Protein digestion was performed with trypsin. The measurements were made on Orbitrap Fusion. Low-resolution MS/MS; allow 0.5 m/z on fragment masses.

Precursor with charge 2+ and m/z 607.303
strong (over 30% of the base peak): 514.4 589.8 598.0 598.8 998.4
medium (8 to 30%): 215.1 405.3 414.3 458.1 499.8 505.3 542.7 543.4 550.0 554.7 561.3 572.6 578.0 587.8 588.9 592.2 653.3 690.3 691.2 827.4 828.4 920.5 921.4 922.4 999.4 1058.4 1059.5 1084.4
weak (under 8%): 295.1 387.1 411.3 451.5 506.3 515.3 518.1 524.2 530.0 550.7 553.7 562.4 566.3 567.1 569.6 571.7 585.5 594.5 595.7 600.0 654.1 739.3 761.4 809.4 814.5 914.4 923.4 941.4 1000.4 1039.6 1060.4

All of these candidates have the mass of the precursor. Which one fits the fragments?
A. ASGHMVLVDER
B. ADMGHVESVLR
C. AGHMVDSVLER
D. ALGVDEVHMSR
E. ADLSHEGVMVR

Best fit: E

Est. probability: 99%
Ion assignments: 598.0 [precursor-H2O^2] | 514.4 [y_9^2] | 561.3 [y_5] | 414.3 [y_7^2] | 690.3 [y_6] | 827.4 [y_7] | 653.3 [b_6] | 505.3 [y_9-H2O^2] | 828.4 [y_7+i] | 691.2 [y_6+i] | 562.4 [y_5+i] | 914.4 [y_8] | 524.2 [b_5] | 1039.6 [b_10]